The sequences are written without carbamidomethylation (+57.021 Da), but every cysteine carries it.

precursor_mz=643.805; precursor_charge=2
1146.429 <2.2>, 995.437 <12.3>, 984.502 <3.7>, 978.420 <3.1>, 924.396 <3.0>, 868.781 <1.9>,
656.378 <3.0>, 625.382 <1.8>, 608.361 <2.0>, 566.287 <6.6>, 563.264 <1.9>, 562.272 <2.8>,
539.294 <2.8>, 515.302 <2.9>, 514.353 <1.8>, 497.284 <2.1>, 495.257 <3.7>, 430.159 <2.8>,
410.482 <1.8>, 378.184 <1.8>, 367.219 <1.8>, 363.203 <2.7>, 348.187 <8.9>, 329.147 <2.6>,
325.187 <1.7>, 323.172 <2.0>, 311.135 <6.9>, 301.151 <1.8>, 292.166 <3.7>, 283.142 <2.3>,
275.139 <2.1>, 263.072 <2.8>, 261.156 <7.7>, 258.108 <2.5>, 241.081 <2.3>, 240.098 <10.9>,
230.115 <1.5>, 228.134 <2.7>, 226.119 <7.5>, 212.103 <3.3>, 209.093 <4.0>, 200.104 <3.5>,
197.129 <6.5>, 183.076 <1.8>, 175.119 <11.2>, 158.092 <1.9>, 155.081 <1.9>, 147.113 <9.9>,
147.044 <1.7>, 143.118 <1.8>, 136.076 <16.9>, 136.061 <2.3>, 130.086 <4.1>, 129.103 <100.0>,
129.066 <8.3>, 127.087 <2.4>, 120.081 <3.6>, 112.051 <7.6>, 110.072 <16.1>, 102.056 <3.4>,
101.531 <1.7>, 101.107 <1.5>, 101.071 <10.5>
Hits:
- YKANDEAFSNK	firm, 99%
Theoretical neutral mass: 1285.5939 Da; Intensity explained: 55%; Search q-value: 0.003; Taxon: Neurospora crassa; Peptide ends: one end was not made by the enzyme; Order not shown by the fragments: N4-E6
Assigned peaks: 147.113 is y1, 261.156 is y2, 348.187 is y3, 495.257 is y4, 566.287 is y5, 924.396 is y8, 995.437 is y9, 562.272 is y10^2, 292.166 is b2, 363.203 is b3, 129.103 is y1-18, 130.086 is y1-17, 978.420 is y9-17, 275.139 is b2-17, 430.159 is internal ANDE, 101.107 is immonium K, 102.056 is immonium E, 120.081 is immonium F, 136.076 is immonium Y

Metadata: In terms of species, the sample is from Neurospora crassa. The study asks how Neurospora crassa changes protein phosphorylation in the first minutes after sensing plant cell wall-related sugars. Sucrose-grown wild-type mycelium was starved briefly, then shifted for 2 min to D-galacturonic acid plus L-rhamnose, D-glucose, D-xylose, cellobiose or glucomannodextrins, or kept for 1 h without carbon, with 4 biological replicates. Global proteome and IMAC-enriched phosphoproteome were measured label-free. Sample details: strain: FGSC 2489; genotype: wild type; medium: Vogel's salts, pre-grown on 2% sucrose; treatment: D-galacturonic acid + L-rhamnose; dose: 1 mM each; time: 2 minute. Digestion was done with trypsin. The measurements were made on Q Exactive.